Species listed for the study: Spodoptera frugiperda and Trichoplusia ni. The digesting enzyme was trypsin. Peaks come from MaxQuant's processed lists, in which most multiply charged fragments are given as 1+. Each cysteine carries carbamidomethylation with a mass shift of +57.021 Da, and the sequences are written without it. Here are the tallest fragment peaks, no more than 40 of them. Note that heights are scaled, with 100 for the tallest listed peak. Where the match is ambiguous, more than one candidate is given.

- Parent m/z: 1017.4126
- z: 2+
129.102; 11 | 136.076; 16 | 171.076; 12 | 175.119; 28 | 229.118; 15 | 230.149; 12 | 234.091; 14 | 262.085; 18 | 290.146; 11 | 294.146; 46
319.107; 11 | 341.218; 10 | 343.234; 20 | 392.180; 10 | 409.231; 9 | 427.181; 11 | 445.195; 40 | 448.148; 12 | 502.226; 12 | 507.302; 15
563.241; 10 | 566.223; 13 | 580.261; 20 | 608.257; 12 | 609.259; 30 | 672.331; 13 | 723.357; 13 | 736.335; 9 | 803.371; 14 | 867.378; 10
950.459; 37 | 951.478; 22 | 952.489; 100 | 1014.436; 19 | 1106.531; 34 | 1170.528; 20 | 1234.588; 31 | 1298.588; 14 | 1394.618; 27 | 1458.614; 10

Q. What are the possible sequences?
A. CTGEQCGAGVFMAVM[Oxidation]EDR (high)

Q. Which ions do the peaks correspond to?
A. y10-CH4SO (1106.531), y12-CH4SO (1234.588), y1 (175.119), y13-CH4SO (1394.618), y10 (1170.528), y8 (1014.436), b2 (262.085), y12 (1298.588), a2 (234.091), y7-CH4SO (803.371), y6-CH4SO (672.331), y4 (566.223), b4 (448.148), y4-CH4SO (502.226), b3 (319.107), y2 (290.146), y13 (1458.614), y6 (736.335)

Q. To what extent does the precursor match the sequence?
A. By calculation the m/z is 1017.4128, which means an error of -0.2 ppm.

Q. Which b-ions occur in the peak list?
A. b2, b3 and b4.

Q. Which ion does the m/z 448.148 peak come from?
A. Ion: b4. m/z: 448.148. Corresponds to the first 4 residues (CTGE), charge 1+.

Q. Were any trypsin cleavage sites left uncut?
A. Missed cleavages: none.